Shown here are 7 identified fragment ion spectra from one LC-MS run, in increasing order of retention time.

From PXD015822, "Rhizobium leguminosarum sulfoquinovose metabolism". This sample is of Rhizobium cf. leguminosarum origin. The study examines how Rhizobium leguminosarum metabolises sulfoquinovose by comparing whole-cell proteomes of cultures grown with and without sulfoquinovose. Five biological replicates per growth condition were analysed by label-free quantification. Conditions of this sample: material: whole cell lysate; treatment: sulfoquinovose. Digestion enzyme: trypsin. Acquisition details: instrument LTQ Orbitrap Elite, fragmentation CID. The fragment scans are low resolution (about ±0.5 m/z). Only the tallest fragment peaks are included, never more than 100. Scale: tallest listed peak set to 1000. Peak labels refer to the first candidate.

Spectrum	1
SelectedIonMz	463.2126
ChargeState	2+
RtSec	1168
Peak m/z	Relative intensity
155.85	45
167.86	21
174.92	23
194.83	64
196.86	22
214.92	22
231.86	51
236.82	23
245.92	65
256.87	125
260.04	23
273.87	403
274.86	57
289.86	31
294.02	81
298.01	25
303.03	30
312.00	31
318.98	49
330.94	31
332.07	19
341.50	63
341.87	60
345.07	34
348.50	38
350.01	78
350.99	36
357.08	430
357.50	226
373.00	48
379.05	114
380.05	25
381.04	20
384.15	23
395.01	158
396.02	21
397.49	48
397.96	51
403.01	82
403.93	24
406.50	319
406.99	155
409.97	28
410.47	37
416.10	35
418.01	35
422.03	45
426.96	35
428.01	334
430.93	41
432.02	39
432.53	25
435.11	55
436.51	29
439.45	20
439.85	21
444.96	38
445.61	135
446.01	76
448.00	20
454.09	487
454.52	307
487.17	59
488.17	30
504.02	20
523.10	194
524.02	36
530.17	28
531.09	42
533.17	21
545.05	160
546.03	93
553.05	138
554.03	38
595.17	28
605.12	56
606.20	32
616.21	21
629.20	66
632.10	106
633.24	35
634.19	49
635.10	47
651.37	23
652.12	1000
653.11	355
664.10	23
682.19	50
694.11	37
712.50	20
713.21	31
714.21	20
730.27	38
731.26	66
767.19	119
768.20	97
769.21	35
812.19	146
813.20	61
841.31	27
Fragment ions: y1+ = 174.92, y3+ = 395.01, y4+ = 523.10, y5+ = 652.12, y6+ = 812.19, y6++ = 406.50, b2+ = 273.87, b3+ = 403.01, b4+ = 531.09, b5+ = 694.11, y2-NH3+ = 214.92, y5-H2O+ = 634.19, precursor-H2O++ = 454.09, y3+ M+1 = 396.02, b3+ M+1 = 403.93, y4+ M+1 = 524.02, y5+ M+1 = 653.11, y6+ M+1 = 813.20
Matches:
  LC(+57.02)EQYGR [0.99]
Bond coverage: 6 of 6

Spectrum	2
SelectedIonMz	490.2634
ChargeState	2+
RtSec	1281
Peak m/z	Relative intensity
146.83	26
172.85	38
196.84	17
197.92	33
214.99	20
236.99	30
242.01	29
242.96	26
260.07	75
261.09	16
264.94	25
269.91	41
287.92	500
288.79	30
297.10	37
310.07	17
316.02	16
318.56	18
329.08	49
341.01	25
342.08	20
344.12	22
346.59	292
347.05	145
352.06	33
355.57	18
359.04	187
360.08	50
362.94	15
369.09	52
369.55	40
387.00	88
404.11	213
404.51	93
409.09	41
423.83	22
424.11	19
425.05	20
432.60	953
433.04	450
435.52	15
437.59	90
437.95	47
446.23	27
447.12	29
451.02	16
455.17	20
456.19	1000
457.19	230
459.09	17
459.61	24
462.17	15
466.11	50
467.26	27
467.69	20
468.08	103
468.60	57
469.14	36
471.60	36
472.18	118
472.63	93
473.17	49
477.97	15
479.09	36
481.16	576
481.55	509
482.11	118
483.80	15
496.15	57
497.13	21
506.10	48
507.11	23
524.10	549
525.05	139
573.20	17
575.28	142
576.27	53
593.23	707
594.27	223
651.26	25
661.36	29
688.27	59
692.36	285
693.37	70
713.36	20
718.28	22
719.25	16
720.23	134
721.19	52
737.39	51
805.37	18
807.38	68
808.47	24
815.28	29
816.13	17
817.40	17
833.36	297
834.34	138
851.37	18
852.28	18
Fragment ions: y4+ = 456.19, y5+ = 593.23, y6+ = 692.36, y6++ = 346.59, y7+ = 807.38, y7++ = 404.11, y8++ = 432.60, b3+ = 287.92, b4+ = 387.00, b5+ = 524.10, b7+ = 720.23, b8+ = 833.36, y5-H2O+ = 575.28, b3-H2O+ = 269.91, b4-H2O+ = 369.09, b5-H2O+ = 506.10, b8-H2O+ = 815.28, a5+ = 496.15, y3+ or a4+ = 359.04, precursor-H2O++ = 481.16, y4+ M+1 = 457.19, b5+ M+1 = 525.05, y5+ M+1 = 594.27, y6+ M+1 = 693.37, b7+ M+1 = 721.19, y7+ M+1 = 808.47, b8-H2O+ M+1 = 816.13, b8+ M+1 = 834.34
Matches:
  DGDVHPVIK [0.99]
Bond coverage: 7 of 8

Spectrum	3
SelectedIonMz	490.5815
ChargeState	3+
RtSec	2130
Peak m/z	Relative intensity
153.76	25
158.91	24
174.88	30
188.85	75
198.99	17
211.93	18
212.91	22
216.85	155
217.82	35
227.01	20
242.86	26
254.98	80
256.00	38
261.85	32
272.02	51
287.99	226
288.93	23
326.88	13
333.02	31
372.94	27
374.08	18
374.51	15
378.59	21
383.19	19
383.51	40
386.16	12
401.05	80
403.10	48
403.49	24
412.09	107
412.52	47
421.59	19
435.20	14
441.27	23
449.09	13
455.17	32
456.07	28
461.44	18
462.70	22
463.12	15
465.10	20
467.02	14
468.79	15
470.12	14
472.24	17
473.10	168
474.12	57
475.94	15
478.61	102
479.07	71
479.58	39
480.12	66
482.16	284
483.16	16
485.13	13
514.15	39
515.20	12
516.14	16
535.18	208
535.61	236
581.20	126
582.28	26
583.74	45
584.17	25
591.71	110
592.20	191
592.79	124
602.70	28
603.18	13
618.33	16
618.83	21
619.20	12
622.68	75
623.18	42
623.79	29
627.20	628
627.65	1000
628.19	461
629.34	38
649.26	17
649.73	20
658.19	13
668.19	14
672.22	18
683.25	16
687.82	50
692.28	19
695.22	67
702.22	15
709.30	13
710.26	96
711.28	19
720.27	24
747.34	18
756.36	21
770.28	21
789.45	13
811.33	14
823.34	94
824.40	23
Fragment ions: y1+ = 174.88, y9++ = 478.61, y10++ = 535.61, y11++ = 592.20, y12++ = 627.65, b2+ = 216.85, b3+ = 287.99, b4+ = 401.05, b5+ = 514.15, y2-H2O+ = 272.02, b5+ M+1 = 515.20
Matches:
  SEALLNAVSGTHDR [0.99]
Bond coverage: 5 of 13

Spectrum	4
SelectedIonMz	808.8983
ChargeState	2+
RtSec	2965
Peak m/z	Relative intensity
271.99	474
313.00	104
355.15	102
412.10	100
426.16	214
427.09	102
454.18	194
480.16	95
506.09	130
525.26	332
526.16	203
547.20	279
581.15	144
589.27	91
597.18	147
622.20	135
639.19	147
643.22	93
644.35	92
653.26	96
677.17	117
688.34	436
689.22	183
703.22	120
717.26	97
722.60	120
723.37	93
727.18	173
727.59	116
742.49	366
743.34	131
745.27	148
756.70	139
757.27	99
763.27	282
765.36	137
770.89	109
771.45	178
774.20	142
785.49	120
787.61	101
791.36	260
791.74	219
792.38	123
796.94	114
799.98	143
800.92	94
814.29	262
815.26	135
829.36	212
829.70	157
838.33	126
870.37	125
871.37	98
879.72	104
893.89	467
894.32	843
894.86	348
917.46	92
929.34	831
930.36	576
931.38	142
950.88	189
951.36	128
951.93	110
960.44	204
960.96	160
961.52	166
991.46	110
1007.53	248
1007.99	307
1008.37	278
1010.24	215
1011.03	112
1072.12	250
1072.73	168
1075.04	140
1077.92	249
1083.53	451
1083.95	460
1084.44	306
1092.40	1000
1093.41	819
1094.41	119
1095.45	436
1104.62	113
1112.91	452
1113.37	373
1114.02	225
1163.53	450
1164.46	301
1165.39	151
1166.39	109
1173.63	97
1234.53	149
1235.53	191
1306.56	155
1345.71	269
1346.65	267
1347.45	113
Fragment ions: y2+ = 271.99, y7+ = 717.26, y8+ = 814.29, y9+ = 929.34, y10+ = 1092.40, y11+ = 1163.53, y12+ = 1234.53, y13++ = 653.26, b5+ = 454.18, b6+ = 525.26, b7+ = 688.34, a4+ = 355.15, y4-H2O+ or a5+ = 426.16, precursor-H2O++ = 799.98, b7+ M+1 = 689.22, y8+ M+1 = 815.26, y9+ M+1 = 930.36, y10+ M+1 = 1093.41, y11+ M+1 = 1164.46
Matches:
  IVVAAAYDPDSAGDPR [0.99]
Bond coverage: 8 of 15

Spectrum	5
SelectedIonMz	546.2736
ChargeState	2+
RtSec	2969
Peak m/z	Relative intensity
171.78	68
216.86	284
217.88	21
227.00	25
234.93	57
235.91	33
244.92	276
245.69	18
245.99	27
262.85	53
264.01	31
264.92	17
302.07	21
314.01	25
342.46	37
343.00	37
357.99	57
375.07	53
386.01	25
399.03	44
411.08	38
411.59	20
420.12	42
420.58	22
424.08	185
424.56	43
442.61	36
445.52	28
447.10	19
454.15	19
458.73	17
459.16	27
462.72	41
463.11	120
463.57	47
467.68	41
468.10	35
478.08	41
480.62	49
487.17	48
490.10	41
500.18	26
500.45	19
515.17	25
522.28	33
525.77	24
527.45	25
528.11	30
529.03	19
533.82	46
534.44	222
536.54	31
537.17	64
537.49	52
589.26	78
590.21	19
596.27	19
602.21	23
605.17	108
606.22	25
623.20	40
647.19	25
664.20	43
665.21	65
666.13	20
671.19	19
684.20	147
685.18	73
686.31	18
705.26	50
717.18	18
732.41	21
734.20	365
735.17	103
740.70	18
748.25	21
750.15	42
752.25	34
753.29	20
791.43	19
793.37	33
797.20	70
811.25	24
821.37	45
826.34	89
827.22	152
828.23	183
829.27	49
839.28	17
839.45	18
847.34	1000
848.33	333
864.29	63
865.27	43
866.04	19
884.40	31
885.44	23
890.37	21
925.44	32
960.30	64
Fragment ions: y3+ = 375.07, y4+ = 490.10, y5+ = 605.17, y6+ = 734.20, y7+ = 847.34, y7++ = 424.08, y8+ = 960.30, b2+ = 244.92, b4+ = 487.17, b5+ = 602.21, b2-H2O+ = 227.00, a2+ = 216.86, y5+ M+1 = 606.22, y6+ M+1 = 735.17, y7+ M+1 = 848.33
Matches:
  MIIEDDLSR [0.98]
Bond coverage: 6 of 8

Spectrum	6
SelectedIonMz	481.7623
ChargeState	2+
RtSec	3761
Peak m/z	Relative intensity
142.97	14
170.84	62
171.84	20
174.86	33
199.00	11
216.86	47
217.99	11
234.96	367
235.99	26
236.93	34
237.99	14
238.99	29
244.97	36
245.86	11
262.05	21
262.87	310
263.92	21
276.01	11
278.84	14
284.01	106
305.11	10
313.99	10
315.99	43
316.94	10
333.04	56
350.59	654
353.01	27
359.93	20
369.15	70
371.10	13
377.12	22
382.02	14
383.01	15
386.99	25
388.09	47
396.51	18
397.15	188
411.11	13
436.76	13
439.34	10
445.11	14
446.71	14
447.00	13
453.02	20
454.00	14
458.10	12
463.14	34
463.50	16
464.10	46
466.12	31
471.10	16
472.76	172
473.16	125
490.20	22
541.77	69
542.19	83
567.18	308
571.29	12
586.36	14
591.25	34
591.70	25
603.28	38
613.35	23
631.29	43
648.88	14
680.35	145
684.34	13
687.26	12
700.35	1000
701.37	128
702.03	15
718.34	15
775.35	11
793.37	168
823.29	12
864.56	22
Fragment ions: y3+ = 377.12, y4+ = 490.20, y5+ = 603.28, y6+ = 700.35, y6++ = 350.59, b2+ = 262.87, b2-H2O+ = 244.97, a2+ = 234.96, precursor-H2O++ = 472.76, y6+ M+1 = 701.37
Matches:
  DFPILTEK [0.95]
Bond coverage: 4 of 7

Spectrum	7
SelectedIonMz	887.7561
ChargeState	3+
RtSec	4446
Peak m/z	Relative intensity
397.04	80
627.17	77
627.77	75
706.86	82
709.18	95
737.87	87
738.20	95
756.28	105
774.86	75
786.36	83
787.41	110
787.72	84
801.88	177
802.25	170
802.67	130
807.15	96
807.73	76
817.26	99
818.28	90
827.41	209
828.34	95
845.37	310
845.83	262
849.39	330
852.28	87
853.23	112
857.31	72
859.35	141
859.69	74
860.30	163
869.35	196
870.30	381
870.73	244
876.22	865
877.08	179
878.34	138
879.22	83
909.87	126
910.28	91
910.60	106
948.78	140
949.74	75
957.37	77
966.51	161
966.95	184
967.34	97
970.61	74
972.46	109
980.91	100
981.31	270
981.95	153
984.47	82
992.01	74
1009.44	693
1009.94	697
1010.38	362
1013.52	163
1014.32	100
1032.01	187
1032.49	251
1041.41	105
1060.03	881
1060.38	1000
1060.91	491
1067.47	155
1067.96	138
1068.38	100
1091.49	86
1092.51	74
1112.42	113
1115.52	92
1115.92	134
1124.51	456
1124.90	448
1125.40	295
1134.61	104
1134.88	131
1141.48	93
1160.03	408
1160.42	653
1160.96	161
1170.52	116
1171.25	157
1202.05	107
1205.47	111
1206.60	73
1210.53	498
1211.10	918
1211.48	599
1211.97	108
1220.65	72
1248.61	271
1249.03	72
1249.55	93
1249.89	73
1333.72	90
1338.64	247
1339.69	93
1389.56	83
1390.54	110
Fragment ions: y7+ = 756.28, y8+ = 827.41, y10+ = 1013.52, y11+ = 1141.48, y12++ = 627.77, y14++ = 737.87, y18++ = 981.31, y19++ = 1009.94, y20++ = 1060.38, y21++ = 1124.51, y22++ = 1160.42, y23++ = 1210.53, y23+++ = 807.73, y24+++ = 845.37, b6-NH3+ = 627.17, b24-H2O++ = 1249.03, y8+ M+1 = 828.34
Matches:
  QLTAETGGNWEGYLQSVANEHAASK [0.99]
Bond coverage: 13 of 24